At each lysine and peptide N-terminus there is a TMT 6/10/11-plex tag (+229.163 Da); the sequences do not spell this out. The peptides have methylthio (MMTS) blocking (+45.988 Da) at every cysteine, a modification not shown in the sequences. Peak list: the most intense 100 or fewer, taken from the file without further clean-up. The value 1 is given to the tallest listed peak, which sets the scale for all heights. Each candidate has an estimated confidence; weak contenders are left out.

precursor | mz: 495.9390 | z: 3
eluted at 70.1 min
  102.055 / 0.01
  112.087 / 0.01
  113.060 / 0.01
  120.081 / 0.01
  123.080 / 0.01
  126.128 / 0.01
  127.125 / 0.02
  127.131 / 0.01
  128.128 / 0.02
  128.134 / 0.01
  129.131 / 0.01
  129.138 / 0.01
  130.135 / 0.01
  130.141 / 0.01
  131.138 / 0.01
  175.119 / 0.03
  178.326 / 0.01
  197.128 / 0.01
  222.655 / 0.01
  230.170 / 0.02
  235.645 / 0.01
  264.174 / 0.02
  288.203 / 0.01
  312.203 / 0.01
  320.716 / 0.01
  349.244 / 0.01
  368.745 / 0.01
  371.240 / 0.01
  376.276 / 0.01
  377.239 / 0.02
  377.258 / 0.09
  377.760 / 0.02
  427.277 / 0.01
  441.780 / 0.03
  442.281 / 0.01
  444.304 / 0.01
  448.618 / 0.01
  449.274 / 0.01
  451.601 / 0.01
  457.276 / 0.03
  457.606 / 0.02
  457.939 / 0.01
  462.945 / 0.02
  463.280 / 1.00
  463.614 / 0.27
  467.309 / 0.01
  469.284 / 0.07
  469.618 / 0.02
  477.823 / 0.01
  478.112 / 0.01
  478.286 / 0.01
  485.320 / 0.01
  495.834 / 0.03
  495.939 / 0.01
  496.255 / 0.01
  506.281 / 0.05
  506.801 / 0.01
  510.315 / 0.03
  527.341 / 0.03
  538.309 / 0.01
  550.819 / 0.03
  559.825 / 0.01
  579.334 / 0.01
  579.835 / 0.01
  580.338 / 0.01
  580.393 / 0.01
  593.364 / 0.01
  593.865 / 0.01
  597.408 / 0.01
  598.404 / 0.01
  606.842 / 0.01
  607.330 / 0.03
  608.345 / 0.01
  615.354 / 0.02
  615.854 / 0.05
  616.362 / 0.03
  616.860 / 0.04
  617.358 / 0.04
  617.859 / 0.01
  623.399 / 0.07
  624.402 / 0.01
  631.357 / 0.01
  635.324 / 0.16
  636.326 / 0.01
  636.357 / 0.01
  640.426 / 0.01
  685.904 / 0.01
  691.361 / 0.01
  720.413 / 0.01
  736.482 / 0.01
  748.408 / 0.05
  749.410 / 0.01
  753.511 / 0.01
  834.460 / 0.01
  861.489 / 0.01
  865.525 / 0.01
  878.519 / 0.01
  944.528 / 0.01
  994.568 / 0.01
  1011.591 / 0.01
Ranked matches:
1. FEEILT(ph)RLR: 99%
Calculated mass: 1484.7955 Da
Explained intensity: 74%
Bonds covered: 8 of 8
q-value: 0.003
From protein: Creatine kinase M-type (Ckm, P07310)
Position in protein: 308-316
Species: Mus musculus
Order taken from the database: none
Matched peaks: 102.055 -> Imm-E, 112.087 -> Imm-R-NH3, 120.081 -> Imm-F, 126.128 -> reporter, 127.125 -> reporter, 127.131 -> reporter, 128.128 -> reporter, 128.134 -> reporter, 129.131 -> reporter, 129.138 -> reporter, 130.135 -> reporter, 130.141 -> reporter, 131.138 -> reporter, 175.119 -> y1, 222.655 -> y3^2, 230.170 -> whole tag, 264.174 -> y4-H3PO4^2, 288.203 -> y2, 320.716 -> y5-H3PO4^2, 349.244 -> a1, 377.239 -> b1, 377.258 -> y6-H3PO4^2, 377.760 -> y6-H3PO4^2 isotope, 427.277 -> y3-NH3, 441.780 -> y7-H3PO4^2, 442.281 -> y7-H3PO4^2 isotope, 444.304 -> y3, 463.280 -> precursor-H3PO4^3, 463.614 -> precursor-H3PO4^3 isotope, 478.286 -> a2, 495.939 -> precursor^3, 506.281 -> b2, 527.341 -> y4-H3PO4, 550.819 -> b7-H3PO4^2, 607.330 -> a3, 635.324 -> b3, 636.326 -> b3 isotope, 640.426 -> y5-H3PO4, 720.413 -> a4, 748.408 -> b4, 749.410 -> b4 isotope, 753.511 -> y6-H3PO4, 834.460 -> y6-NH3, 861.489 -> b5, 944.528 -> b6-H3PO4, 1011.591 -> y8-H3PO4

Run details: The biological material was derived from Mus musculus. The sample: strain: C57BL/6J; material: quadriceps muscle; extract: TiO2 phosphopeptide enrichment (acetyl-lysine flow-through); sex: female; mixed groups: young, aged, aged + Corylin, pooled reference. Digestion was done with trypsin. What were the spectra measured on? Orbitrap Fusion Lumos.